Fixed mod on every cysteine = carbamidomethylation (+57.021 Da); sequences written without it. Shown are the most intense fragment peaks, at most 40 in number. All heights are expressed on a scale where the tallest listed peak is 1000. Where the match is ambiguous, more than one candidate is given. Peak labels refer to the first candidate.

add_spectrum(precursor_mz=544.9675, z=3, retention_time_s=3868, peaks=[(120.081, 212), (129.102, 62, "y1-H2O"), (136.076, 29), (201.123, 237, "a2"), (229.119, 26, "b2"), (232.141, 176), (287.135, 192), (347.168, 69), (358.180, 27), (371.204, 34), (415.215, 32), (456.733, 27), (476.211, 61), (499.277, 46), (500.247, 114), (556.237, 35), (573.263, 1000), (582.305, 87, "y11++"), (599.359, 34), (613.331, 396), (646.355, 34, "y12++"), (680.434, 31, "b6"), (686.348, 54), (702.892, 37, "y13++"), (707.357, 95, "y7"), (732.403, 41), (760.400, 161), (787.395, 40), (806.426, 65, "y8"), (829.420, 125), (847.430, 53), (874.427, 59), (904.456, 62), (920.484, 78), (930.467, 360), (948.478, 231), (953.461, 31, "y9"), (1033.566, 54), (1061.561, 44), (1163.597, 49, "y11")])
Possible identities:
  DILKPIM(+15.99)VGESSSLK [90%]
PTMs: oxidation on M7 | Elemental formula: C71H125N17O24S | Calculated monoisotopic mass: 1631.8804 Da | Precursor error: +0.2 ppm | Cleavages seen: 6 of 14 | Organism: Pisum sativum | Stretches of unproven order: D1-I2, P5-I6, G9-K15
Probably co-isolated: RVDELFSTIPEDGR (3+, m/z 545.28): 232.141 = y2; 347.168 = y3; 371.204 = b3; 476.211 = y4; 500.247 = b4; 573.263 = y5; 613.331 = b5; 686.348 = y6; 760.400 = b6; 787.395 = y7; 847.430 = b7; 874.427 = y8; 948.478 = b8; 1061.561 = b9

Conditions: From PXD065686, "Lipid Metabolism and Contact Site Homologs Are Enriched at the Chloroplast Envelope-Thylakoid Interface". The sample derives from Lathyrus oleraceus. Recorded for this sample: material: chloroplast membrane fraction; extract: sucrose gradient membrane fraction, in-gel tryptic digest. Digestion protease: trypsin. What were the spectra measured on? Orbitrap Eclipse.